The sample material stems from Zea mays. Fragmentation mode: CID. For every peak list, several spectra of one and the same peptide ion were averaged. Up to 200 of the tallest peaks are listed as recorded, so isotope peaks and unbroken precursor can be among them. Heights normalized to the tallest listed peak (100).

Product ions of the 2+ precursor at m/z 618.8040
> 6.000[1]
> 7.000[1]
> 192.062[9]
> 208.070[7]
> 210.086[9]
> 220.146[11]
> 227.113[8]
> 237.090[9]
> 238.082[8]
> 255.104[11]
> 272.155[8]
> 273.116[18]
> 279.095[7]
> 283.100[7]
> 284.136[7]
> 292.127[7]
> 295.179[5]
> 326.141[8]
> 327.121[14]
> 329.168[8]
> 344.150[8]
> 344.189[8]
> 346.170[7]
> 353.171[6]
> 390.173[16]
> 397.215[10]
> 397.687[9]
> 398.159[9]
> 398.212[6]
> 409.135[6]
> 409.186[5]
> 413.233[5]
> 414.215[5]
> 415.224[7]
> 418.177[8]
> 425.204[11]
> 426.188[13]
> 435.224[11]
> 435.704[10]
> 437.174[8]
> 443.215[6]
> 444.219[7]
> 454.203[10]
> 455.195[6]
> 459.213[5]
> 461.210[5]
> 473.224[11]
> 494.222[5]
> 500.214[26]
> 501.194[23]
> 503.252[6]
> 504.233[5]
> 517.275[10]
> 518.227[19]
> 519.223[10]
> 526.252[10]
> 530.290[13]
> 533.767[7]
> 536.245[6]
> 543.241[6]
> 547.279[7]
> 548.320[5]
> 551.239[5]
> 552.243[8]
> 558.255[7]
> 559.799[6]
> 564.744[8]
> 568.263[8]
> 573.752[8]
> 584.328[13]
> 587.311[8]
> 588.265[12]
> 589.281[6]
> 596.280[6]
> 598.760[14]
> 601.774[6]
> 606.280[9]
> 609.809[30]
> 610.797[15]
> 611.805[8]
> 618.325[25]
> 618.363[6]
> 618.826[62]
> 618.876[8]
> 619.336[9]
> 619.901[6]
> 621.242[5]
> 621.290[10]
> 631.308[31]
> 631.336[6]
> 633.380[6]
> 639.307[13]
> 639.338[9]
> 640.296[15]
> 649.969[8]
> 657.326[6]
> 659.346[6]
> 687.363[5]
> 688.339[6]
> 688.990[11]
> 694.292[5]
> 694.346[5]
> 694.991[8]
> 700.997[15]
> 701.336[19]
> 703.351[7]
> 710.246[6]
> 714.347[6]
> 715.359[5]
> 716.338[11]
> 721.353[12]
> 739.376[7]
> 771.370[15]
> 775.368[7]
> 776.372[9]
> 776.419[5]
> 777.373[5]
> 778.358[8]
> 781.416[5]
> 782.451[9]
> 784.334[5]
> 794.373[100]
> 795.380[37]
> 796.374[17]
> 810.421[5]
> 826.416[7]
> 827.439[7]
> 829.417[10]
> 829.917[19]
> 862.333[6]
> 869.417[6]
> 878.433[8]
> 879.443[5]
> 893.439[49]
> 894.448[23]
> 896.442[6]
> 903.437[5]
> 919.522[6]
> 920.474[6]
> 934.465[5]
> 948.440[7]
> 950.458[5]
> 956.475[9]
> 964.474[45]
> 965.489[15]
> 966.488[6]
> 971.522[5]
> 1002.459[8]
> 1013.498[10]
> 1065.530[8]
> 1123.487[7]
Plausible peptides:
* GNTAVYLQYAH - 99%
Modifications: none; Formula: C56H81N15O17
Peaks accounted for:
y2 227.113
b3-H2O 255.104
TAV internal 272.155
b3 273.116
QY internal 292.127
b4-H2O 326.141
b4-NH3 327.121
b4 344.150
y3 390.173
y6^2 397.687
a5 415.224
b5-H2O 425.204
b5-NH3 426.188
TAVY internal 435.224
b5 443.215
y4-H2O 500.214
y4-NH3 501.194
y4 518.227
y4 isotope 519.223
YLQY internal 568.263
b6-H2O 588.265
b6 606.280
y5 631.308
b7-H2O 701.336
y6 794.373
y6 isotope 795.380
y6 2nd isotope 796.374
b8-H2O 829.417
y7 893.439
y7 isotope 894.448
y8 964.474
y8 isotope 965.489
y8 2nd isotope 966.488
y9 1065.530